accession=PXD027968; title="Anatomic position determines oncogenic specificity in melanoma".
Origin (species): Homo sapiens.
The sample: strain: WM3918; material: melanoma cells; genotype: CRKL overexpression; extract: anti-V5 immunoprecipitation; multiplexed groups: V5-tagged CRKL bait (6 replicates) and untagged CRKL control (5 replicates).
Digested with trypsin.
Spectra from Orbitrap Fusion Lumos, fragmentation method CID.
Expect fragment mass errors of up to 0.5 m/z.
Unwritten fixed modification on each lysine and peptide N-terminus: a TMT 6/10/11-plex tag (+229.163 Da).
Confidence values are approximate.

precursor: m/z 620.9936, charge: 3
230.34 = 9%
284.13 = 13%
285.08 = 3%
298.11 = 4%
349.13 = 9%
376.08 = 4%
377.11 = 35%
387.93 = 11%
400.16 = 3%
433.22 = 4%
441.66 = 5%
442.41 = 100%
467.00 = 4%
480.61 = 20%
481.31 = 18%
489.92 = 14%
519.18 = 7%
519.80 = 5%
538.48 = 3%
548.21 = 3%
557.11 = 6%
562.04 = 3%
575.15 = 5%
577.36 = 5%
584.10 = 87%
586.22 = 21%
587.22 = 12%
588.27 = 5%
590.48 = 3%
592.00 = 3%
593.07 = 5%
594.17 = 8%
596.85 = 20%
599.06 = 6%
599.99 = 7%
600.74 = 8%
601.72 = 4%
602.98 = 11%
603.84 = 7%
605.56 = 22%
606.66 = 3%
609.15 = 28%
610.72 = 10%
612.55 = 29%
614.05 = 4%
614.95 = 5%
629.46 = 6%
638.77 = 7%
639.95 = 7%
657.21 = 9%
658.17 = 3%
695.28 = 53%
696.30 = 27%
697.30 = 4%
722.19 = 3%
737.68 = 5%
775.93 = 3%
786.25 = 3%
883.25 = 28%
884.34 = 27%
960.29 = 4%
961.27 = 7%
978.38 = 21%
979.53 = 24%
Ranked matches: {"LGPPTPGEPEAPAQDR": 0.90}
Molecular formula: C78[13C]4H130N21[15N]O27
Monoisotopic mass: 1859.9580 Da
Cleavages seen: 6 of 15
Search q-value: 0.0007
Protein match: Zinc finger protein 385A (ZNF385A, Q96PM9)
Residues: 244-259
Order not shown by the fragments: L1-G2, P6-E8, P9-E10, P12-R16
Labelled peaks:
m/z 586.22: y5
m/z 657.21: y6
m/z 883.25: y8
m/z 442.41: y8^2+
m/z 584.10: y11^2+
m/z 400.16: b2
m/z 594.17: b4
m/z 695.28: b5
m/z 978.38: b8
m/z 489.92: b8^2+
m/z 602.98: b10^2+
m/z 480.61: b8-H2O^2+
m/z 658.17: y6 isotope
m/z 696.30: b5 isotope